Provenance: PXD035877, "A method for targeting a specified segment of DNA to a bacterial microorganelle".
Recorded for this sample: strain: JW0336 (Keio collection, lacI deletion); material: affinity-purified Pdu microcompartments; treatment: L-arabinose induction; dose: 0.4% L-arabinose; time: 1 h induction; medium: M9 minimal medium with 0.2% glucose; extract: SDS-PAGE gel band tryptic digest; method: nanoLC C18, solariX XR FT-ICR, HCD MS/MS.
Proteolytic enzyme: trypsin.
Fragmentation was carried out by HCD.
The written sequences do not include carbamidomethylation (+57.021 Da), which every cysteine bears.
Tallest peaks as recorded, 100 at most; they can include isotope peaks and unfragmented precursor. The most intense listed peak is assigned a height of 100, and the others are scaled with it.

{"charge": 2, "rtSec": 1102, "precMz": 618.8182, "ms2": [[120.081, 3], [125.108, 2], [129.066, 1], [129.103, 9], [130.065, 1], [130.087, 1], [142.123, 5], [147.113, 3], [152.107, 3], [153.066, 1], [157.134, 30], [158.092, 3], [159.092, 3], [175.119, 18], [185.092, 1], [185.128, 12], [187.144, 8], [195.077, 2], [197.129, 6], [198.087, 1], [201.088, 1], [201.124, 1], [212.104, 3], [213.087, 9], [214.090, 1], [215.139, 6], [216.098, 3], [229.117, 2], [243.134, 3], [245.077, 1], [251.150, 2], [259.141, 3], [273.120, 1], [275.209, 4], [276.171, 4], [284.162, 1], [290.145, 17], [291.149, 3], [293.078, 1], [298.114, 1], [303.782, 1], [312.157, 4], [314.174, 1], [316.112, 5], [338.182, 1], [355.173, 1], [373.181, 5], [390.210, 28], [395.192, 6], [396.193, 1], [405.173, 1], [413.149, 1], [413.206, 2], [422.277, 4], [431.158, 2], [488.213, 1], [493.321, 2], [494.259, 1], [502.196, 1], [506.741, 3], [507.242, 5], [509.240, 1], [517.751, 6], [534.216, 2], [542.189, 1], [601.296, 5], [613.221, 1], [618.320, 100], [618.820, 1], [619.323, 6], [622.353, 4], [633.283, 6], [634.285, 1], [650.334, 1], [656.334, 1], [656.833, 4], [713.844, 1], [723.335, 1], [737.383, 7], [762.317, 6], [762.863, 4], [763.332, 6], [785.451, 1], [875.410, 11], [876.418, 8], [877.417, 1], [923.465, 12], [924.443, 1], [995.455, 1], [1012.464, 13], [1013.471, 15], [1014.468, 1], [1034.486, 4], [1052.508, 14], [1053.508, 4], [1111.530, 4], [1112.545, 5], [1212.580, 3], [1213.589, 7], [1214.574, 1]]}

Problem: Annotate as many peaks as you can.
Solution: {"147.113": "y1", "275.209": "y2", "422.277": "y3", "493.321": "y4", "622.353": "y5", "737.383": "y6", "923.465": "y7", "1052.508": "y8", "185.128": "b2", "314.174": "b3", "129.103": "y1-H2O", "130.087": "y1-NH3", "1034.486": "y8-H2O", "517.751": "y8-H2O 2+", "157.134": "a2", "618.820": "precursor 2+", "316.112": "internal DEA", "413.149": "internal EWD-H2O", "431.158": "internal EWD", "502.196": "internal WDEA", "120.081": "F immonium", "159.092": "W immonium", "1053.508": "y8 isotope"}

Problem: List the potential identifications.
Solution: AIEWDEAFKK [firm, 99%]

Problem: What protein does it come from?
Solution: Asparagine synthetase B [glutamine-hydrolyzing] (asnB, P22106), residues 528 to 537.

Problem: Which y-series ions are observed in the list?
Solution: y1, y2, y3, y4, y5, y6, y7 and y8.